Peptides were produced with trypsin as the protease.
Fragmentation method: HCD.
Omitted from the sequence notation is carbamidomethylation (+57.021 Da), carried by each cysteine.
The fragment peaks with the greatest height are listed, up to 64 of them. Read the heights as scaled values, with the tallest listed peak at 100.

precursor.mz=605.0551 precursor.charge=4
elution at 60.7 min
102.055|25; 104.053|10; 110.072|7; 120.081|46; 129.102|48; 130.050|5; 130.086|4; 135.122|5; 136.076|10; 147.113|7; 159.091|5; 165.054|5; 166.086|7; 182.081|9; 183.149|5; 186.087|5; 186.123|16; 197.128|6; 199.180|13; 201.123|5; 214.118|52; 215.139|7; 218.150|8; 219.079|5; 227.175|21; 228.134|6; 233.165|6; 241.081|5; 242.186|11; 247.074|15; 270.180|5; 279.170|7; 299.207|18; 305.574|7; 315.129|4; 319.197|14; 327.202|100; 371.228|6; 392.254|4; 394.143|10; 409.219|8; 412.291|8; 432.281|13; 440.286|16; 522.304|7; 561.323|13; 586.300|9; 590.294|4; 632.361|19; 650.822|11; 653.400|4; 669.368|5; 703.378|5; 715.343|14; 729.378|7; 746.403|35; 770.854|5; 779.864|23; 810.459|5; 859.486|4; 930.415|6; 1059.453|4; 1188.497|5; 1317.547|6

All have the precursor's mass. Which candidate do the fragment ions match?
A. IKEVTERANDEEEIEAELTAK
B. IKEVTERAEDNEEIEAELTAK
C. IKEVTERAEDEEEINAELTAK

C fits best.

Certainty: almost certain
Identified fragments: 102.06: immonium E, 129.10: y1-H2O+, 130.09: y1-NH3+, 147.11: y1+, 201.12: y2-NH3+, 218.15: y2+, 242.19: b2+, 315.13: NAE internal, 319.20: y3+, 371.23: b3+, 432.28: y4+, 561.32: y5+, 586.30: b10++, 632.36: y6+, 650.82: b11++, 715.34: b12++, 729.38: y7-NH3+, 746.40: y7+, 770.85: b13-H2O++, 779.86: b13++, 859.49: y8+